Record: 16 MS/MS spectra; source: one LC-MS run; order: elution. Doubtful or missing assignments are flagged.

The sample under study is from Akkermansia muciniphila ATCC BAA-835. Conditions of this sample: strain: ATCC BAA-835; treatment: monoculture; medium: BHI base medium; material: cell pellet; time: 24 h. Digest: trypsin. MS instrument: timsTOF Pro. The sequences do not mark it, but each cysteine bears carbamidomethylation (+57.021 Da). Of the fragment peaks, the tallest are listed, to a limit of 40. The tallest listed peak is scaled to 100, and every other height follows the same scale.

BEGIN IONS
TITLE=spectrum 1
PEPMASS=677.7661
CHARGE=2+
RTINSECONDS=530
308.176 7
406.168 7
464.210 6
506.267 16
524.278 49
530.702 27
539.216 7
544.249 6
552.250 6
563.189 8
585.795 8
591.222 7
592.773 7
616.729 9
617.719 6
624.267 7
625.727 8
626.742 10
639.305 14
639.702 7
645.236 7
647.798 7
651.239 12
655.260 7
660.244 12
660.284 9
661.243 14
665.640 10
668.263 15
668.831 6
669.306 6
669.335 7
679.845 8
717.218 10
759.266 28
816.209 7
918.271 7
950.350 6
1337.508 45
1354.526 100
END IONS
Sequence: NYQNDGDSVYR + an aluminium ion in place of three protons (+23.958 Da) (site open)
Est. probability: 90%
Protein match: succinate dehydrogenase (Amuc_0985, B2UQS9)
Taxon: Akkermansia muciniphila
Ions assigned: 524.278 (y4), 506.267 (y4-H2O), 639.305 (y5), 918.271 (b8), 406.168 (b3)

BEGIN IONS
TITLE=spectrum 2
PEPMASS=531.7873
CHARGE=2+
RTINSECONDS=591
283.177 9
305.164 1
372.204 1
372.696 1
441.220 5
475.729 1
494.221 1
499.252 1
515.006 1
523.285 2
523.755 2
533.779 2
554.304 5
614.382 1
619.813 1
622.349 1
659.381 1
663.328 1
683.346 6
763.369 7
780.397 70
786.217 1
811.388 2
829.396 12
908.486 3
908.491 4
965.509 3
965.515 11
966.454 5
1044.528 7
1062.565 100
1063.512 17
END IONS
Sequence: PGKPELHER
Est. probability: 99%
Protein match: phosphoglycolate phosphatase (Amuc_0718, B2UQ20)
Taxon: Akkermansia muciniphila
Specificity: one end was not made by the enzyme
Ions assigned: 1062.565 (p), 780.397 (y6), 965.515 (y8), 283.177 (b3), 763.369 (y6-NH3), 683.346 (y5), 554.304 (y4), 441.220 (y3), 908.491 (y7), 622.349 (b6)

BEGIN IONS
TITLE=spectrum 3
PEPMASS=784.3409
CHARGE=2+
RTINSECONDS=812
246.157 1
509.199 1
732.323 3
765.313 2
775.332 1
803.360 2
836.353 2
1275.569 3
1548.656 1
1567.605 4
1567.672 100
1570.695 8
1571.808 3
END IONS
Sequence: YESFTHAGAENDAR
Est. probability: 90%
Protein match: CTP synthase (pyrG, B2ULX0)
Taxon: Akkermansia muciniphila
Specificity: one end was not made by the enzyme
Ions assigned: 1567.672 (p), 1275.569 (y12), 732.323 (y7), 803.360 (y8), 836.353 (b7), 765.313 (b6), 775.332 (p-H2O++), 509.199 (b4-H2O), 246.157 (y2)

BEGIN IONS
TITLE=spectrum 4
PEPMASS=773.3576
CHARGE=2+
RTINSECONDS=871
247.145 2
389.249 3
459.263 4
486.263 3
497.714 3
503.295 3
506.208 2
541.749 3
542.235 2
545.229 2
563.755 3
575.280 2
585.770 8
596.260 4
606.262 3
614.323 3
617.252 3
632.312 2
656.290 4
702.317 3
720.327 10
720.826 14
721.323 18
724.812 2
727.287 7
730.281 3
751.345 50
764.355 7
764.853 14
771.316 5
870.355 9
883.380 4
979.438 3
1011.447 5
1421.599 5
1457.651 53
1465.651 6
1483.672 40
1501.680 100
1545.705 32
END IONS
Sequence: VFEAGATVDENTLR with an aluminium ion in place of three protons (+23.958 Da); the site is not settled
Est. probability: 40%
Next best: none of these (60%)
Ions assigned: 1545.705 (p), 764.853 (p-NH3++), 585.770 (y11++), 764.355 (p-H2O++), 771.316 (y6), 656.290 (y5), 503.295 (y4), 389.249 (y3), 486.263 (y4-NH3), 575.280 (b6), 247.145 (b2)

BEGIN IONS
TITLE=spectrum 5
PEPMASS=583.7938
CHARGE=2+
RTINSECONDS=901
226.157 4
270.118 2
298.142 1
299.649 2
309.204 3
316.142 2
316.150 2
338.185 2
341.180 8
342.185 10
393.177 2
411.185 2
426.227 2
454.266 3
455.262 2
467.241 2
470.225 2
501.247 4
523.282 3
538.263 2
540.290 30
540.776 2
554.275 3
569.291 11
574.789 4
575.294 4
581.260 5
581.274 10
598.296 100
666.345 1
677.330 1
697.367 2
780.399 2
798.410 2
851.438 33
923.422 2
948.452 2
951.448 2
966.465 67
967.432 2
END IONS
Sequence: SLDAT(-h2o)VPYYR
Est. probability: 80%
Next best: none of these (20%)
Ions assigned: 598.296 (y4), 966.465 (y8), 851.438 (y7), 569.291 (b6), 581.274 (y4-NH3), 575.294 (p-H2O++ iso1), 574.789 (p-H2O++), 501.247 (y3), 470.225 (b5), 780.399 (y6), 316.150 (b3), 697.367 (y5), 948.452 (y8-H2O), 426.227 (y7++), 338.185 (y2), 666.345 (b7), 298.142 (b3-H2O)

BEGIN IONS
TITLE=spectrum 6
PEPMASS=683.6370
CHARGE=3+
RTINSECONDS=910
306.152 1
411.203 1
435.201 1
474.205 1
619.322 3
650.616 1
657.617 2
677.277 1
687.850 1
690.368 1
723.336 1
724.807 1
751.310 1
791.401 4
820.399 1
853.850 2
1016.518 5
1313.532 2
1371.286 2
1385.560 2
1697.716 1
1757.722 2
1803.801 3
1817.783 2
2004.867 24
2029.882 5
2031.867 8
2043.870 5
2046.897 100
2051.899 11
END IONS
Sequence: NMIDKDEYPQTAAIEMR plus an aluminium ion in place of three protons (+23.958 Da), site not determined
Est. probability: 40%
Next best: none of these (60%)
Ions assigned: 1016.518 (y9), 791.401 (y7), 619.322 (y5), 1803.801 (y15), 751.310 (b13++), 690.368 (y6), 474.205 (b4), 435.201 (y3)

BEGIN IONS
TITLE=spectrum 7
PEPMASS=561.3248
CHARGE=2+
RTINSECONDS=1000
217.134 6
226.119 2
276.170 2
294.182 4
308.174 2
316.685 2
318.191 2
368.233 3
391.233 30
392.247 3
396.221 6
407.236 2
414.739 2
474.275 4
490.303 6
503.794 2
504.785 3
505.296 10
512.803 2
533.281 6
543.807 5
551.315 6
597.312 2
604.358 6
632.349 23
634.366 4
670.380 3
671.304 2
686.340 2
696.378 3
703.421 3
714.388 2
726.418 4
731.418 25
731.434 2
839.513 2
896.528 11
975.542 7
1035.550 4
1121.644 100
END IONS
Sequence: PQGLHVVPFK
Est. probability: 99%
Protein match: Nudix hydrolase domain-containing protein (Amuc_0467, B2UNT5)
Taxon: Akkermansia muciniphila
Specificity: one end was not made by the enzyme
Ions assigned: 1121.644 (p), 391.233 (y3), 731.418 (b7), 632.349 (b6), 896.528 (y8), 975.542 (b9), 604.358 (a6), 490.303 (y4), 396.221 (b4), 533.281 (b5), 726.418 (y6), 294.182 (y2), 703.421 (a7), 226.119 (b2), 839.513 (y7), 512.803 (y9++), 316.685 (b6++), 308.174 (internal-GLH), 414.739 (b8++), 276.170 (y2-H2O), 714.388 (b7-NH3)

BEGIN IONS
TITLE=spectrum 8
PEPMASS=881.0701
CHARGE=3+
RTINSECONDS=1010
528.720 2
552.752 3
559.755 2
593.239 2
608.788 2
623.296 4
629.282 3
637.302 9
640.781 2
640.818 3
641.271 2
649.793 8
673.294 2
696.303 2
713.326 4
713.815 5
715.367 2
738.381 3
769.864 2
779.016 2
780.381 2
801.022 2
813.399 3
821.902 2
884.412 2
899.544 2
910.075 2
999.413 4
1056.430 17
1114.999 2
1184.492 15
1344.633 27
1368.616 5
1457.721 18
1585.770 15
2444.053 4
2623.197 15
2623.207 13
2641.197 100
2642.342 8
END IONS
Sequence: VVAQHNYM(ox)SGLGALQGDTSND(-h2o)YFR
Est. probability: 25%
Next best: VVAQHNYM(ox)SGLGALQGDT(-h2o)SNDYFR (5%); none of these (70%)
Localization is not certain.
Ions assigned (best match): 2641.197 (p), 1344.633 (b13), 1457.721 (b14), 1056.430 (y9), 1585.770 (b15), 1184.492 (y10), 637.302 (b12++), 1368.616 (y12), 999.413 (y8), 713.326 (y13++), 821.902 (b16++), 608.788 (b11++), 528.720 (y9++), 640.781 (y11-NH3++), 696.303 (y5), 769.864 (y14++)

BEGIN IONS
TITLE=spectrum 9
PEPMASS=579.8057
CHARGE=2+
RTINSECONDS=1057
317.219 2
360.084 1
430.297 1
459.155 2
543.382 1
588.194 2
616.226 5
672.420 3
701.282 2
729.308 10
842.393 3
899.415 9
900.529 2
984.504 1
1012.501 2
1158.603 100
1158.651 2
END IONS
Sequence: M(ox)E(-h2o)EVEIIGIK
Est. probability: 80%
Next best: M(ox)EE(-h2o)VEIIGIK (5%)
Localization is not certain.
Protein match: Elongation factor Tu (tuf, B2UQY9)
Taxon: Akkermansia muciniphila
Ions assigned (best match): 1158.603 (p), 729.308 (b6), 899.415 (b8), 616.226 (b5), 672.420 (y6), 842.393 (b7), 900.529 (y8), 317.219 (y3), 1012.501 (b9), 430.297 (y4), 543.382 (y5), 984.504 (a9)

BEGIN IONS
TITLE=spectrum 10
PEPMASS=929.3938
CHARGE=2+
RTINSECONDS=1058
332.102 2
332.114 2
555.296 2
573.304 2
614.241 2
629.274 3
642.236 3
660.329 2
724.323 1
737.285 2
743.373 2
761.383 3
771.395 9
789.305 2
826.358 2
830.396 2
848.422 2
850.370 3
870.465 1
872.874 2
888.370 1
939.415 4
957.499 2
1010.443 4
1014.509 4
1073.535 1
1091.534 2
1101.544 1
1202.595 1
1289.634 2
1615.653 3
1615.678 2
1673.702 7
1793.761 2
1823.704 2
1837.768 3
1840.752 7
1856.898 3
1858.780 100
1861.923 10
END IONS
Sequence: TDDYFFDQTM(ox)SDISR as its M+1 isotope
Est. probability: 35%
Next best: none of these (65%)
Ions assigned: 761.383 (y7-CH4SO), 642.236 (b5), 614.241 (a5), 332.114 (b3), 660.329 (y6-CH4SO), 789.305 (b6), 724.323 (y6)

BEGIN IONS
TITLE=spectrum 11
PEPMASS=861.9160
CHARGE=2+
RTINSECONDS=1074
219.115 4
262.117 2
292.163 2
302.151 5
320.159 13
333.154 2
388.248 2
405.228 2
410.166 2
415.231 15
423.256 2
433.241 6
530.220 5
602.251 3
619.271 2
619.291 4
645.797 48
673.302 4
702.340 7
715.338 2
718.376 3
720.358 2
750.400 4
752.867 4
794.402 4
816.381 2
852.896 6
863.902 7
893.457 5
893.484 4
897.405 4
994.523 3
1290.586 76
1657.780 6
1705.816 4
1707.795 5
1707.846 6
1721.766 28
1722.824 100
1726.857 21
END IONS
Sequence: AFTLPANCQDTVVMR
Est. probability: 90%
Protein match: Glutamate decarboxylase (Amuc_0372, B2UN99)
Taxon: Akkermansia muciniphila
Specificity: one end was not made by the enzyme
Ions assigned: 1722.824 (p), 1290.586 (y11), 645.797 (y11++), 415.231 (b4-H2O), 320.159 (b3), 702.340 (y12++), 433.241 (b4), 302.151 (b3-H2O), 752.867 (y13++), 219.115 (b2), 720.358 (y6), 405.228 (y3), 292.163 (a3)

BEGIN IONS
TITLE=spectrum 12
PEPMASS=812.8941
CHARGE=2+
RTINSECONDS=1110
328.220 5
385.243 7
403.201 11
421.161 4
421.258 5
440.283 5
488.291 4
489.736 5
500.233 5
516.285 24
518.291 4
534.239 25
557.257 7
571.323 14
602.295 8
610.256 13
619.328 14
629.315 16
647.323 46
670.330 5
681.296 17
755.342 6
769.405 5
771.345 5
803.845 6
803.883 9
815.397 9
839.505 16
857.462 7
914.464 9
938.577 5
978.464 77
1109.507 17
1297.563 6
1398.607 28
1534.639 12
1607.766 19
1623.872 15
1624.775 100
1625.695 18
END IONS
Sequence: ILTGMMPLSASSM(ox)NR
Est. probability: 99%
Protein match: Uncharacterized protein (Amuc_2133, B2UPR4)
Taxon: Akkermansia muciniphila
Specificity: one end was not made by the enzyme
Ions assigned: 1624.775 (p), 978.464 (y9), 647.323 (b6), 1398.607 (y13), 516.285 (b5), 681.296 (y6), 1109.507 (y10), 629.315 (b6-H2O), 619.328 (a6), 610.256 (y5), 403.201 (internal-LTGM), 803.883 (p-H2O++), 914.464 (y9-CH4SO), 385.243 (b4), 857.462 (b8), 1297.563 (y12), 489.736 (y9++), 328.220 (b3), 488.291 (a5)

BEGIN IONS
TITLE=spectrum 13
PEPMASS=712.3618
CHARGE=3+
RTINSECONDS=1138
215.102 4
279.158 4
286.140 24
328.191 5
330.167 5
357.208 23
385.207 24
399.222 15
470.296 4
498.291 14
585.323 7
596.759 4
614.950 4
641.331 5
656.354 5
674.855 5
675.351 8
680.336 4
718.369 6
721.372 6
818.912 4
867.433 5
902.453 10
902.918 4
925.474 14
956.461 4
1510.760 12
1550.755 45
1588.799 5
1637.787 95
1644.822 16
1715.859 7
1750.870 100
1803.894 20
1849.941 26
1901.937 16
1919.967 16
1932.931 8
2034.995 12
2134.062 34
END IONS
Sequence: VDAVLSN(deam)SFGFGGHNSSVIVK
Est. probability: 90%
Protein match: 3-oxoacyl-[acyl-carrier-protein] synthase 2 (Amuc_1327, B2UKM8)
Taxon: Akkermansia muciniphila
Ions assigned: 1750.870 (y17), 1637.787 (y16), 1550.755 (y15), 1849.941 (y18), 385.207 (b4), 286.140 (b3), 399.222 (internal-DAVL), 498.291 (b5), 925.474 (y18++), 675.351 (y13++ iso1), 585.323 (b6), 718.369 (y14++), 674.855 (y13++), 867.433 (y17-NH3++), 470.296 (a5), 215.102 (b2)

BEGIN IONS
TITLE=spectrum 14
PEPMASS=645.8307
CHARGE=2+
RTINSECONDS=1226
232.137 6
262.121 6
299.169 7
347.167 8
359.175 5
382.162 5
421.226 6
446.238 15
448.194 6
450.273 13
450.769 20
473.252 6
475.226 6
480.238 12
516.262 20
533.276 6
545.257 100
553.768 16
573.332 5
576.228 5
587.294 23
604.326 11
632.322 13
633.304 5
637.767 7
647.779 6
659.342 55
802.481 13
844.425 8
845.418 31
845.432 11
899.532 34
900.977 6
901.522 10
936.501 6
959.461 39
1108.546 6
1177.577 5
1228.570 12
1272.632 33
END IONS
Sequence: LAFNWIAQN(deam)GR
Est. probability: 98%
Protein match: Alkyl sulfatase and related hydrolase-like protein (Amuc_2022, B2UP61)
Taxon: Akkermansia muciniphila
Ions assigned: 545.257 (y9-NH3++), 659.342 (y6), 959.461 (y8), 553.768 (y9++), 446.238 (b4), 632.322 (b5), 480.238 (y8++), 604.326 (a5), 845.432 (y7), 347.167 (y3), 232.137 (y2), 475.226 (y4), 448.194 (internal-FNW), 1177.577 (y10)

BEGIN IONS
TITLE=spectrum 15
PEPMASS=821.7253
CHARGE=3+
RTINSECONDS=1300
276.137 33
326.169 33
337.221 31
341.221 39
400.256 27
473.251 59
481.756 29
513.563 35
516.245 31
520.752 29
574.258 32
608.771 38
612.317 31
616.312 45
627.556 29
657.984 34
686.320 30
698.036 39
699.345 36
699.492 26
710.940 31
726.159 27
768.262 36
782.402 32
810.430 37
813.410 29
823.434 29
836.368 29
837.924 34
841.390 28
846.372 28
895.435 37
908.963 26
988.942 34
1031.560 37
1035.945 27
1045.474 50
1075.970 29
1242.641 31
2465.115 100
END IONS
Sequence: no confident match

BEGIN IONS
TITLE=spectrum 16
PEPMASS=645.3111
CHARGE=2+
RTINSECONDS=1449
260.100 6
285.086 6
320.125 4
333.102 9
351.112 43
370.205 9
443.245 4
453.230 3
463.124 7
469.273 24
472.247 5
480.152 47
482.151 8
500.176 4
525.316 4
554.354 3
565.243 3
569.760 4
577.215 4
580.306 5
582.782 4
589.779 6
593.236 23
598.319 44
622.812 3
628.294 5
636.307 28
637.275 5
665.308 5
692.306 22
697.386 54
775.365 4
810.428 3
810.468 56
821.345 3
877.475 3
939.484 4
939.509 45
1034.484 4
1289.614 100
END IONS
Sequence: CW(kyn)ELVEVLTH
Est. probability: 90%
Protein match: Small ribosomal subunit protein uS17 (rpsQ, B2UMT0)
Taxon: Akkermansia muciniphila
Ions assigned: 1289.614 (p), 810.468 (y7), 697.386 (y6), 480.152 (b3), 939.509 (y8), 598.319 (y5), 351.112 (b2), 636.307 (p-H2O++), 469.273 (y4), 593.236 (b4), 692.306 (b5), 370.205 (y3), 333.102 (b2-H2O), 580.306 (y5-H2O), 320.125 (internal-W(kyn)E), 443.245 (internal-EVLT), 821.345 (b6), 565.243 (a4)